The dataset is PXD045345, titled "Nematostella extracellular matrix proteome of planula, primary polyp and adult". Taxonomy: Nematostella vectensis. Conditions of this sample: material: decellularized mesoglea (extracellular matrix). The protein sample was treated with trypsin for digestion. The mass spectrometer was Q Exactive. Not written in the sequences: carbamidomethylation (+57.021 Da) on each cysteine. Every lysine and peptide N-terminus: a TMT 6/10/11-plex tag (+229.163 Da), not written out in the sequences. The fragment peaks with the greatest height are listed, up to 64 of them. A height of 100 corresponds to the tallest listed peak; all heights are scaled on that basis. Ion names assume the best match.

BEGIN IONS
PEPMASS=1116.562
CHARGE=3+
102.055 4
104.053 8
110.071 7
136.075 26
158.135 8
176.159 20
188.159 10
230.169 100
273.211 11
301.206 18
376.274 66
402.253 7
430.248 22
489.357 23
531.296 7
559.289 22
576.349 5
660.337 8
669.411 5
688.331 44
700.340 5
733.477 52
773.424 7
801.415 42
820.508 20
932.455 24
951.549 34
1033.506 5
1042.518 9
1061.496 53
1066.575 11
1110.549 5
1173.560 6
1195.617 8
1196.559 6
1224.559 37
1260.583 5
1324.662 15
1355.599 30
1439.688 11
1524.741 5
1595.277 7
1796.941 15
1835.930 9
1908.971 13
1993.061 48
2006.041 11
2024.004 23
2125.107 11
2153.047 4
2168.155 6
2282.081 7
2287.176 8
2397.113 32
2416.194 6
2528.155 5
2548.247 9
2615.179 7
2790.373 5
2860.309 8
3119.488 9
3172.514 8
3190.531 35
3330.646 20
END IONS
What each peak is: y1 376.274, y2 489.357, y4 733.477, y5 820.508, y6 951.549, y7 1066.575, y8 1195.617, y9 1324.662, y10 1439.688, y11 1796.941, y13 1993.061, y15 2287.176, y16 2416.194, b1 301.206, b2 430.248, b3 559.289, b4 688.331, b5 801.415, b6 932.455, b7 1061.496, b8 1224.559, b9 1355.599, b12 1908.971, b13 2024.004, b14 2153.047, b15 2282.081, b16 2397.113, b17 2528.155, b18 2615.179, a1 273.211, a2 402.253, a3 531.296, a4 660.337, a5 773.424, a7 1033.506, a8 1196.559, precursor-H2O(3+) 1110.549, int. PVKD 669.411, immonium E 102.055, immonium M 104.053, immonium Y 136.075, whole tag 230.169
Hits:
- AEEELMQ[+0.9840]YMPVKDEEDMSPFLK (prob. 99%)
Mods: deamidation on Q7; Formula: C140[13C]12H238N27[15N]3O47S3; Intensity explained: 81%; Backbone bonds with an ion: 19 of 21; From protein: Propionyl-CoA carboxylase alpha chain, mitochondrial (NEMVEDRAFT_v1g171935, A7SLP5); Protein positions: 619-640; Organism: Nematostella vectensis; Measured neutral mass: 3346.664 Da; Residues the ladder does not order: P10-V11, P19-F20